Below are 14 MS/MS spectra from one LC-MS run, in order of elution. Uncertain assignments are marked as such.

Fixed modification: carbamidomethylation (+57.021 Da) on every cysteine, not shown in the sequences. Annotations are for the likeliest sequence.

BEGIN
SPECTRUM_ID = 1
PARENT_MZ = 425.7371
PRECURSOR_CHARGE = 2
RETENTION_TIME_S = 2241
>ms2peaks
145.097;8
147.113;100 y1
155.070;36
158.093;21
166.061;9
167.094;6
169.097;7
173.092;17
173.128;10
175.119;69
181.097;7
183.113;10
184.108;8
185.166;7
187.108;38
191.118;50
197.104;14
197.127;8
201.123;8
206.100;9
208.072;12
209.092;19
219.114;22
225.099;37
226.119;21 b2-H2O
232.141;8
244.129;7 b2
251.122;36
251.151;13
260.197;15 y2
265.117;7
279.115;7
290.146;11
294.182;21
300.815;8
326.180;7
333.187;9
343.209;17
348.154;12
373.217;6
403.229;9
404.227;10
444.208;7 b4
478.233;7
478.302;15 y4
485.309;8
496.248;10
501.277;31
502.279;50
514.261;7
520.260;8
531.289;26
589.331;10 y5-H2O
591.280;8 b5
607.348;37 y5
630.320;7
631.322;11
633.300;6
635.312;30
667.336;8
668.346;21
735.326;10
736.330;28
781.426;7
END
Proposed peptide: DKEAFIK, 95%
Elemental formula: C39H63N9O12; Matched intensity: 20%; Cleavages seen: 5 of 6; Observed mass: 849.460 Da
Probably co-isolated: AFEPATGR (2+, m/z 424.72): y1 175.119, b2 219.114, y2 232.141, y3 333.187, b3 348.154, y4 404.227, y5 501.277, y6 630.320

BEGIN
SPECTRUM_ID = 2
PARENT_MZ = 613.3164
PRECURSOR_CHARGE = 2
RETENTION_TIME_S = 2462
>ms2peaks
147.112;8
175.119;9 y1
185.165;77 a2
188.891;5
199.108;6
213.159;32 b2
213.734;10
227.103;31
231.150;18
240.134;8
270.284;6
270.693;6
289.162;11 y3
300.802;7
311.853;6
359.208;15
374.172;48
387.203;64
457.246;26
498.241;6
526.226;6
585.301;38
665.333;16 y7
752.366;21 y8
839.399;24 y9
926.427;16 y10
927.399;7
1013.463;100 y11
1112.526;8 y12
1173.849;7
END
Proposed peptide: IVSSSSGGYVGGR, 90%
Elemental formula: C51H84N16O19; Matched intensity: 49%; Cleavages seen: 8 of 12; Observed mass: 1224.618 Da

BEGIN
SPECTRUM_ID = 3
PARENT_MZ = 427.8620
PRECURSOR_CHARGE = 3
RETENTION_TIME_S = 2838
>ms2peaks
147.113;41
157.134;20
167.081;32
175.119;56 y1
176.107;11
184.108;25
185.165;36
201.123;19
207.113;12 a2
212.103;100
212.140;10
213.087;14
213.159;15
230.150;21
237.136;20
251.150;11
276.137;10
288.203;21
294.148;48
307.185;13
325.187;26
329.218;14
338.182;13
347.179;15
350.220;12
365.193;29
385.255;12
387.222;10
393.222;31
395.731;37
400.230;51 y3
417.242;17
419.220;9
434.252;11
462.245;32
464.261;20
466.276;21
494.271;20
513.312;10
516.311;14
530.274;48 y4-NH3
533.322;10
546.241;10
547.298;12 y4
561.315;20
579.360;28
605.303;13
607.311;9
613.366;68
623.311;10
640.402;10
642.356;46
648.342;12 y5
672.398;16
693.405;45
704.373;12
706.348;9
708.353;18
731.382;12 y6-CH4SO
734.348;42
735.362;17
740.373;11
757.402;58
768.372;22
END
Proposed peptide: FSDHM[Oxidation]TFPQR, 90%
Elemental formula: C56H80N16O17S; Matched intensity: 14%; Cleavages seen: 4 of 9; Observed mass: 1280.564 Da

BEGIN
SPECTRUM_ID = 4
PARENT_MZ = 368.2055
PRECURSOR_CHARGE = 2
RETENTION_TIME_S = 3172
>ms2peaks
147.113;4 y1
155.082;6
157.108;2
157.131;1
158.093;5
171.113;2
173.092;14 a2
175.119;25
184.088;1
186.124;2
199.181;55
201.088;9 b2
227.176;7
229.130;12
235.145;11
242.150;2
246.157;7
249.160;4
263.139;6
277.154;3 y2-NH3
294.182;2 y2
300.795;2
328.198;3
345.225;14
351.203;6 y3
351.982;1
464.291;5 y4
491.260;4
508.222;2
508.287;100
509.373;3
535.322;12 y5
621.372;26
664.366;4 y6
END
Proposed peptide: AEALGFK, 99%
Elemental formula: C34H54N8O10; Matched intensity: 16%; Cleavages seen: 6 of 6; Protein: 2-Hydroxyacid oxidase 2 (Hao2, Q07523); Location: 145-151; Observed mass: 734.396 Da

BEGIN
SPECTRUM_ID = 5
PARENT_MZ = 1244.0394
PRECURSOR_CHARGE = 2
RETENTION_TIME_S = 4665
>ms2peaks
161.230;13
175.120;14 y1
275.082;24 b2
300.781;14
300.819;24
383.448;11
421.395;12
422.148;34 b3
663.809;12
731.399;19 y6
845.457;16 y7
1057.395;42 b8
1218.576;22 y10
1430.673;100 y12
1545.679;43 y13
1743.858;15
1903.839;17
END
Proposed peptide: CNFYDNKDPDCVNNLQEVSR, 90%
Elemental formula: C102H155N31O38S2; Matched intensity: 73%; Cleavages seen: 8 of 19; Observed mass: 2486.064 Da

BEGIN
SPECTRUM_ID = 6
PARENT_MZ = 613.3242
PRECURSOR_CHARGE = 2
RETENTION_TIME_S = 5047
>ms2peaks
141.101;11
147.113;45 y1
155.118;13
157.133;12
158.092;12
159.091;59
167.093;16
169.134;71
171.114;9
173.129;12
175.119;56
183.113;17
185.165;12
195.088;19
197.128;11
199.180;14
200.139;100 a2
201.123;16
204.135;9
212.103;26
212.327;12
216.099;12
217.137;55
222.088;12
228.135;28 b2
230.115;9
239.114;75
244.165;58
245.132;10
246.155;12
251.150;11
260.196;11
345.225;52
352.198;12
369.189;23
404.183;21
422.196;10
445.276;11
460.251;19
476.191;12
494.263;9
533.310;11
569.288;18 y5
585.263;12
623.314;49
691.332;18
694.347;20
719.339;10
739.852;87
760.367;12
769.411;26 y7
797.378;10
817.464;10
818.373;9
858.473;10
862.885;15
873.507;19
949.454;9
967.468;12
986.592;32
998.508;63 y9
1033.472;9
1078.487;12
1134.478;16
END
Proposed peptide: NITQSLTSFSK, 90%
Elemental formula: C53H88N14O19; Matched intensity: 19%; Cleavages seen: 4 of 10; Observed mass: 1224.634 Da

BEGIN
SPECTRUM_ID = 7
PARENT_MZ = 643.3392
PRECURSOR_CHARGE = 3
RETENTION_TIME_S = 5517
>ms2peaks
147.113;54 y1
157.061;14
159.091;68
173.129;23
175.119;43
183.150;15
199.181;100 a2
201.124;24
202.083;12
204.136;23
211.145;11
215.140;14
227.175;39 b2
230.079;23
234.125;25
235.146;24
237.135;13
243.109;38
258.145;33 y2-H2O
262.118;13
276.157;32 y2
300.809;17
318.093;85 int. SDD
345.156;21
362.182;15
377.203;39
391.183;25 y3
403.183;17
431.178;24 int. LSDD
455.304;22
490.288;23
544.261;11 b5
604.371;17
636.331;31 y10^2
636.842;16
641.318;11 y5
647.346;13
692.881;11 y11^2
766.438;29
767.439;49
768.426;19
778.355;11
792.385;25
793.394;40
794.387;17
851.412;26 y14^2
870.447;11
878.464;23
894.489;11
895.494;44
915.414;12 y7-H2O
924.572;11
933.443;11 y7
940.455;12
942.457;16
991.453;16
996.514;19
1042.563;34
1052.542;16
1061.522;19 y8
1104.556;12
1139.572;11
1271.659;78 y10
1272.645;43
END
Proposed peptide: ILSDDIPIKEYHIDEK, 99%
Elemental formula: C87H138N20O29; Matched intensity: 36%; Cleavages seen: 9 of 15; Protein: UV excision repair protein RAD23 (Rad23a, A6IY71); Location: 54-69; Observed mass: 1926.996 Da

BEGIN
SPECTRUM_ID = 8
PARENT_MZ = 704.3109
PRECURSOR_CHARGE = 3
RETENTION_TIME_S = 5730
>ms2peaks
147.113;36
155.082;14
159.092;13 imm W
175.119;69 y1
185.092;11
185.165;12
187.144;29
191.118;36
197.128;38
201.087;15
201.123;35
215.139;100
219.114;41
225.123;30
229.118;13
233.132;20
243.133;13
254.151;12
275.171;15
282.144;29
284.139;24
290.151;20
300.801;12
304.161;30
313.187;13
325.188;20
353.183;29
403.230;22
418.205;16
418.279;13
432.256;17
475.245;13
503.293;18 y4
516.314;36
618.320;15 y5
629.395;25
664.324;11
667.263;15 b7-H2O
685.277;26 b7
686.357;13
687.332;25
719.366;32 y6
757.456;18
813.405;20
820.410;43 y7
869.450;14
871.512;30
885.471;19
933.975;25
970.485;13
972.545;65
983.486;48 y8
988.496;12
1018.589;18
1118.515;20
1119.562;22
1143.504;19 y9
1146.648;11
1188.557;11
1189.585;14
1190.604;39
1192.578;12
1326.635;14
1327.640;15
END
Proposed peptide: NPDGETAPWCYTTDSQLR, 90%
Elemental formula: C89H131N25O33S; Matched intensity: 20%; Cleavages seen: 8 of 17; Protein: Plasminogen (Plg, Q01177); Location: 326-343; Observed mass: 2109.911 Da
Probably co-isolated: AFAM[Oxidation]TNQILVER (2+, m/z 704.87): b2 219.114, b3 290.151, y2 304.161, y3 403.230, y4 516.314, y5 629.395, y6 757.456, y8 972.545

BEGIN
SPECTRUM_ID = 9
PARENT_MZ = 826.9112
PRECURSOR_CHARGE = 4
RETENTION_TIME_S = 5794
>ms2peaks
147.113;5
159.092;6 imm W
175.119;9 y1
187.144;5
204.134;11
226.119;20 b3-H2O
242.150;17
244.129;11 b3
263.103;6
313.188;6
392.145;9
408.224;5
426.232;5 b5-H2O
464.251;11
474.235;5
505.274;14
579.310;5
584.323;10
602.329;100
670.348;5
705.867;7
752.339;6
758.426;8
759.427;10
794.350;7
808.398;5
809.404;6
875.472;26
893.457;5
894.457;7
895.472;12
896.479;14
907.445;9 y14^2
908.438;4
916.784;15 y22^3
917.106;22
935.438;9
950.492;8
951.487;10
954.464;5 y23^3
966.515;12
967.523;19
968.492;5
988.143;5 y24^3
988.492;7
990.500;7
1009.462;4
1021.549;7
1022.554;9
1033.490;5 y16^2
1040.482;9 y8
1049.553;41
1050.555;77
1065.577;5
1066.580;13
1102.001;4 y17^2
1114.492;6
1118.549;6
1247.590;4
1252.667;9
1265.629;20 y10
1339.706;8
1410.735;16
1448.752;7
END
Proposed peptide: GSVVTIPTYALHHDPQHWPKPEEFHPER, 90%
Elemental formula: C152H218N42O42; Matched intensity: 16%; Cleavages seen: 10 of 27; Protein: Cytochrome P450 3A2 (Cyp3a2, P05183); Location: 392-419; Observed mass: 3303.616 Da
Probably co-isolated: LQASWVAHGVPPGFGK (2+, m/z 825.94): y1 147.113, y2 204.134, b2 242.150, b3 313.188, y4 408.224, y5 505.274, y6 602.329, y8 758.426, b9 950.492, y10 966.515, b10 1049.553

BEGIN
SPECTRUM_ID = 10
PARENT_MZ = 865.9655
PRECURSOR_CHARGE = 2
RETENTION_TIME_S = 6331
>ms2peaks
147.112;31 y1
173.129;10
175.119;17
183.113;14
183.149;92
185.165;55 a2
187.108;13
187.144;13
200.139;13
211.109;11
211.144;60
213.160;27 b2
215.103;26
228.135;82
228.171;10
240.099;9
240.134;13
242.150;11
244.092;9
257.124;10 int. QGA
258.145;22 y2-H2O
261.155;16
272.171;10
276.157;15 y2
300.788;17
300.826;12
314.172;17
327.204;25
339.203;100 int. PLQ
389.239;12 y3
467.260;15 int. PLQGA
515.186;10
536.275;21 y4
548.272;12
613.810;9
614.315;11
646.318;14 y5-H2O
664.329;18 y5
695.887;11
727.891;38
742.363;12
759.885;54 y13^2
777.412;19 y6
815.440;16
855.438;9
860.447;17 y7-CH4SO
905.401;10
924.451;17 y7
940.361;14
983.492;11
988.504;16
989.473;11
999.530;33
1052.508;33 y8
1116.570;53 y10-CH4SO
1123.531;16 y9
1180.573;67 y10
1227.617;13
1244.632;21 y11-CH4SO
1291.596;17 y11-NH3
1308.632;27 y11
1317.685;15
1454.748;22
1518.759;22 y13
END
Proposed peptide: IVPLQGAQM[Oxidation]LQM[Oxidation]LEK, 99%
Elemental formula: C75H131N19O23S2; Matched intensity: 48%; Cleavages seen: 12 of 14; Protein: Glycine N-acyltransferase (Glyat, Q5PQT3); Location: 2-16; Observed mass: 1729.916 Da

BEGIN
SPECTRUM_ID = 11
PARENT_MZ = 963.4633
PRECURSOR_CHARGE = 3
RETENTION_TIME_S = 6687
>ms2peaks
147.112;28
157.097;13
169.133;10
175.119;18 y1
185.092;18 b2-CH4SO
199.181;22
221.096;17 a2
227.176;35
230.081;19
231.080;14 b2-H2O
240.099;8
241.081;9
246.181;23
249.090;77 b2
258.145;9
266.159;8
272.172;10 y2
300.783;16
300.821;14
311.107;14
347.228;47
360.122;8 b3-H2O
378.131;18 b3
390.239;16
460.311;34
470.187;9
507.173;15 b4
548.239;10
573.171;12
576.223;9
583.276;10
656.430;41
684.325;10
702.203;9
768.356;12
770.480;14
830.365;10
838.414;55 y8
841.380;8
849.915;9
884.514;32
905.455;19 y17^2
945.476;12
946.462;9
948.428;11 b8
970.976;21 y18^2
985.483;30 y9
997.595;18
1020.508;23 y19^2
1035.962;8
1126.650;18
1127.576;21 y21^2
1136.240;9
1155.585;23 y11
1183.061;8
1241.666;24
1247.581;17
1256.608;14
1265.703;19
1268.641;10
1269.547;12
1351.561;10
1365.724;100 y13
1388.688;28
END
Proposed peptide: M[Oxidation]TEEQTLVMYSGHPLGLFPSSSHAPR, 99%
Elemental formula: C126H194N34O40S2; Matched intensity: 40%; Cleavages seen: 13 of 25; Protein: Urocanate hydratase (Uroc1, D3ZIC2); Location: 148-173; Observed mass: 2887.368 Da

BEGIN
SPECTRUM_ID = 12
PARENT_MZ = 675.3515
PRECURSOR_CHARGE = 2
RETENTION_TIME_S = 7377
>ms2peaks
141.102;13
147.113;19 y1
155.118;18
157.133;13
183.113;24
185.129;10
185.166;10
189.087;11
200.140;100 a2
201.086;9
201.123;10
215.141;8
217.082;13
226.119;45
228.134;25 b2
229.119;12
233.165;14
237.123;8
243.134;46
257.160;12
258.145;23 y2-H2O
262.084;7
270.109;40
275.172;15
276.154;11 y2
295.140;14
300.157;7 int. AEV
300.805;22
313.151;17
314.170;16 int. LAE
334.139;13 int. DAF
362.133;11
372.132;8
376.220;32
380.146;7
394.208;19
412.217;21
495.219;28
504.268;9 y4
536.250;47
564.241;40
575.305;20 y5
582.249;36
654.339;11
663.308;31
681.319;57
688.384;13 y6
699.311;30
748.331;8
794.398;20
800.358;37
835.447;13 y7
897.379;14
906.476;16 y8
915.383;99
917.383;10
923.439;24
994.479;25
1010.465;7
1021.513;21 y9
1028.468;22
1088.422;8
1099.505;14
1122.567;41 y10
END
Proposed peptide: NLTDAFLAEVEK, 99%
Elemental formula: C60H96N14O21; Matched intensity: 25%; Cleavages seen: 9 of 11; Observed mass: 1348.688 Da

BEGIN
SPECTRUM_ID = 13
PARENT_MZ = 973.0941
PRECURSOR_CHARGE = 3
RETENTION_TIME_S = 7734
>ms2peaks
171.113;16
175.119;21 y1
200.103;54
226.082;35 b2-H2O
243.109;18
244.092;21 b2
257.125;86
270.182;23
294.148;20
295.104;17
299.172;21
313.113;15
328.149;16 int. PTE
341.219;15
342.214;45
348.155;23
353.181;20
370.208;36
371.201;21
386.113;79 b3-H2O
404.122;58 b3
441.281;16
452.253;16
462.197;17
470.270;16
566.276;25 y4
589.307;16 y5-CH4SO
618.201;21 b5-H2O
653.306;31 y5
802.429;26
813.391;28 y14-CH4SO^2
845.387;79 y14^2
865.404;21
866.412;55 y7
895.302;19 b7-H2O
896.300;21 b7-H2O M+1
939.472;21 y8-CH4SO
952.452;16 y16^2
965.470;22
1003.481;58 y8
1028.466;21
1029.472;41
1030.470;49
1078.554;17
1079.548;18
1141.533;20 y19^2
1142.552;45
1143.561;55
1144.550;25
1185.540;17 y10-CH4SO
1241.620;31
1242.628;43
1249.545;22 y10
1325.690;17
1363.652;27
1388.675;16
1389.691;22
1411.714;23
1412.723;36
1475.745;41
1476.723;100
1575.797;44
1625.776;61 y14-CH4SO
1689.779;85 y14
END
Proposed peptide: ENCMTNYTTIPTEIMDHNVSPFM[Oxidation]R, 90%
Elemental formula: C122H189N33O42S4; Matched intensity: 40%; Cleavages seen: 11 of 23; Protein: Sulfotransferase 1A1 (Sult1a1, P17988); Location: 230-253; Observed mass: 2916.260 Da
Probably co-isolated: AQGLVSFVIYSQDQIM[Oxidation]K (2+, m/z 972.00): b2 200.103, b3 257.125, y2 294.148, b4 370.208, y7 865.404, y8 1028.466

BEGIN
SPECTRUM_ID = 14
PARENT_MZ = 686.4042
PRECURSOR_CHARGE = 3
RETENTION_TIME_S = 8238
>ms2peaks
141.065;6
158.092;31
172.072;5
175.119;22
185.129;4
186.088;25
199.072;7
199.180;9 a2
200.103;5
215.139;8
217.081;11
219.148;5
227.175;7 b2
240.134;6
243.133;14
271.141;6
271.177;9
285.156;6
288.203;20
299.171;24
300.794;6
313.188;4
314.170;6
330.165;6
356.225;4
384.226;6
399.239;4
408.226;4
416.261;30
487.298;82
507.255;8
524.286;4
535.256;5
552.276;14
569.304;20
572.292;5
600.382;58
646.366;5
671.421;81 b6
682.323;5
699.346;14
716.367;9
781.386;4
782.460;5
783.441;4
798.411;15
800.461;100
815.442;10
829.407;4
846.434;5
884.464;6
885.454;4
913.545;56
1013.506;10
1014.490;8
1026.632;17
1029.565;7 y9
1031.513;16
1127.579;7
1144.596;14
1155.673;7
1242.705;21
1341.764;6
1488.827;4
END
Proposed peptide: IIFPSIMLLPLTWLSANK, 45%; else LIILRAVRPDRMTYALR, 10%
Different peptides fit this precursor.
Observed mass: 2056.191 Da
Probably co-isolated: NALGNVFVSELLEALAQLR (3+, m/z 686.39): y1 175.119, b2 186.088, y2 288.203, b3 299.171, y3 416.261, y4 487.298, b6 569.304, y5 600.382, y7 800.461, b8 815.442, y8 913.545, y9 1026.632, b10 1031.513, b11 1144.596, y10 1155.673, y11 1242.705

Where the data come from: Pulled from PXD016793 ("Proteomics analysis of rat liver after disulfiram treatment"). The origin of the sample is Rattus norvegicus. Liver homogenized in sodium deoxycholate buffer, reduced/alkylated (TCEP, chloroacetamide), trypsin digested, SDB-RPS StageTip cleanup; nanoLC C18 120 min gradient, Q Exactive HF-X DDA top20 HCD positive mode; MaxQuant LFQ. Recorded for this sample: strain: Sprague-Dawley; material: liver; treatment: disulfiram; dose: 100 mg/kg body weight; medium: standard diet; time: 12 weeks. Proteolysis: trypsin. For these spectra the fragmentation method was HCD.